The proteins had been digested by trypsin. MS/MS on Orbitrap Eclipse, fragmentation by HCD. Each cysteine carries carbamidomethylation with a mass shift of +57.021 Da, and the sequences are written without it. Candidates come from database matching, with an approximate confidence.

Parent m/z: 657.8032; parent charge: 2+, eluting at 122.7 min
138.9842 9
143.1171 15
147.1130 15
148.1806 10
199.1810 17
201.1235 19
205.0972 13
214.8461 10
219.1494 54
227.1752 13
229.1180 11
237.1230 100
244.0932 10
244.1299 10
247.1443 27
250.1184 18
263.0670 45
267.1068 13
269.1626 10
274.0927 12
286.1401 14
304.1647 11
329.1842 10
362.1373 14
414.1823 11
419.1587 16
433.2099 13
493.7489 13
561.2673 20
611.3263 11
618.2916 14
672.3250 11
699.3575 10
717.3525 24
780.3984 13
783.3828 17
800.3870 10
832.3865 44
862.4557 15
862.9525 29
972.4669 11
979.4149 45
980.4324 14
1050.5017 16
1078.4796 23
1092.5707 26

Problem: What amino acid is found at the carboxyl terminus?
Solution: That is alanine (A).

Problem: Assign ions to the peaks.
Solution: {"237.12": "y2+ +FA", "205.10": "b2+ +FG", "304.16": "b3+ +V", "433.21": "b4+ +E", "561.27": "b5+ +Q", "618.29": "b6+ +G", "717.35": "b7+ +V", "832.39": "b8+ +D", "979.41": "b9+ +M[Oxidation]", "1078.48": "b10+ +V", "699.36": "b7-H2O+", "286.14": "internal GVE", "362.14": "internal VDM[Oxidation]", "419.16": "internal GVDM[Oxidation]"}

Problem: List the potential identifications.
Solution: FGVEQGVDM[Oxidation]VFA
Match confidence: 99%

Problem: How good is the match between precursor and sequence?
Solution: The deviation from the calculated m/z of 657.8054 is -3.3 ppm.

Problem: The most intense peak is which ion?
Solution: m/z 237.1230 corresponds to y2+, i.e. the last 2 residues (FA), charge 1+.

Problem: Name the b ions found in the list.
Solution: b2, b3, b4, b5, b6, b7, b8, b9 and b10.